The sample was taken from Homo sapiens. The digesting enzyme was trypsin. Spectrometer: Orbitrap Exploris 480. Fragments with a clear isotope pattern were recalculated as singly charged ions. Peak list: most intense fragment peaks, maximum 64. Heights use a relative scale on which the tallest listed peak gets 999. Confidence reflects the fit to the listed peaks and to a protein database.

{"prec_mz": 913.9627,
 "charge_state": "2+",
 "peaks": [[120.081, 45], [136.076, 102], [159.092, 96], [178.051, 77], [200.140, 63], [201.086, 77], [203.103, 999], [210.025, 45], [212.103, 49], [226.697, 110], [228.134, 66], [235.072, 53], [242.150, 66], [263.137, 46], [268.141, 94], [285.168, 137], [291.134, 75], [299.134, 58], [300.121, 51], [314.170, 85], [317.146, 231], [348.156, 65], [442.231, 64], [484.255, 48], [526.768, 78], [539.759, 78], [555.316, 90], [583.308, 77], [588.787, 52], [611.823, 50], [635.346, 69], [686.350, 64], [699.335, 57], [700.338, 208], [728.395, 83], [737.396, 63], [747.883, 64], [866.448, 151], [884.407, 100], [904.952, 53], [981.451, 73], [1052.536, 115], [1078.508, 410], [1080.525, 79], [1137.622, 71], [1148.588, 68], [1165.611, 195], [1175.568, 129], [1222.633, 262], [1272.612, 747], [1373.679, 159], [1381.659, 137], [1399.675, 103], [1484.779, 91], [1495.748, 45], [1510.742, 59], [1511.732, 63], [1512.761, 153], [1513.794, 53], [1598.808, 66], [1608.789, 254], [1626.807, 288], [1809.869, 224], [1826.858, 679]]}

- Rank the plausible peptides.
  * AELQLPPPPPPGHYGAW, 99%

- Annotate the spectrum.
  136.076 (immonium Y), 159.092 (immonium W), 201.086 (b2), 314.170 (b3), 442.231 (b4), 539.759 (y10++), 555.316 (b5), 635.346 (b6-NH3), 747.883 (b14++), 884.407 (y8), 904.952 (precursor-H2O++), 981.451 (y9), 1078.508 (y10), 1137.622 (b11), 1175.568 (y11), 1272.612 (y12)

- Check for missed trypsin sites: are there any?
  No.

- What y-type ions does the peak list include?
  y8, y9, y10, y11 and y12.

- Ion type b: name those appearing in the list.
  b2, b3, b4, b5, b11 and b14.

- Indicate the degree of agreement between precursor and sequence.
  We calculate m/z 913.9649, so the error is -2.4 ppm.